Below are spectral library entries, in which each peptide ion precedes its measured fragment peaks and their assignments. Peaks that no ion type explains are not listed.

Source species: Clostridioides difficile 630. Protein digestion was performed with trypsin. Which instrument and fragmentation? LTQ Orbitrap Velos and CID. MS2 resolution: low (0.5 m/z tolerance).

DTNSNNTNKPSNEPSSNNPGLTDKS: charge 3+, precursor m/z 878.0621
450.19	35	y4+
608.97	83	y12++
629.13	14	b6-NH3+
708.87	78	b13++
717.49	88	y7+
718.50	18	y7+ iso1
730.25	17	y14++ or b7-NH3+
813.47	28	y8-H2O+ or y16-H2O++
822.62	94	y16++
831.66	26	y8+
927.45	20	y9-H2O+
943.61	37	y18++
958.69	54	b18++
989.52	39	b9+
994.15	44	y19++
1032.67	19	y10+
1033.58	14	y10+ iso1
1051.31	29	y20++
1092.28	63	b21++
1108.27	24	y21++
1142.90	33	b22++ or y22-H2O++
1151.89	39	y22++
1208.82	21	y23++
1216.60	100	y12+
1217.73	53	y12+ iso1
1416.73	31	b13+
1417.80	22	b13+ iso1
Assignment confidence: 0.99